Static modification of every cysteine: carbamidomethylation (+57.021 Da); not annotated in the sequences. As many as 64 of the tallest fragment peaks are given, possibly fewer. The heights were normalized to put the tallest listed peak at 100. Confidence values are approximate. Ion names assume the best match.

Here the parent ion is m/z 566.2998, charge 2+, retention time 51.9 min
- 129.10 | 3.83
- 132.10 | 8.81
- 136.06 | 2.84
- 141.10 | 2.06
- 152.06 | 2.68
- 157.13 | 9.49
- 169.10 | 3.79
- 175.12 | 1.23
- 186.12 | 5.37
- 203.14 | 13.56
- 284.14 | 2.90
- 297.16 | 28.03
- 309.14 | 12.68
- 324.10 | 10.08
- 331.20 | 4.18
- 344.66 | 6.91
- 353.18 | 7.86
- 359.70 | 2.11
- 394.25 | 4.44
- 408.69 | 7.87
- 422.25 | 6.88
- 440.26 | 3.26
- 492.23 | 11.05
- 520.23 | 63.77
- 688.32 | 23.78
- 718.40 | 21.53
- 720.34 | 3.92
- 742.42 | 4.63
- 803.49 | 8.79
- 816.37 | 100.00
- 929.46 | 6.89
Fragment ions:
132.10 → y1 +I
203.14 → y2 +A
324.10 → b2 +RS[Phospho]
520.23 → b4 +PV
309.14 → b5^2+ +P
688.32 → b6 +A
344.66 → b6^2+
816.37 → b7 +Q
408.69 → b7^2+
929.46 → b8 +I
422.25 → b4-H3PO4
718.40 → b7-H3PO4
359.70 → b7-H3PO4^2+
492.23 → a4
141.10 → internal PA-CO
169.10 → internal PA
297.16 → internal PAQ
Proposed sequence: RS[Phospho]PVPAQIAI (99%)
Formula: C47H83N14O16P | Error: +0.1 ppm | Specificity: one end was not made by the enzyme | Order not fixed by the main ion series: R1-S2, P3-V4

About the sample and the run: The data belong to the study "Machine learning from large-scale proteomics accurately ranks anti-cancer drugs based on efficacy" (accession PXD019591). The sample analysed here came from Homo sapiens. Recorded for this sample: material: cancer cell line. Enzyme: trypsin. The instrument was Q Exactive Plus.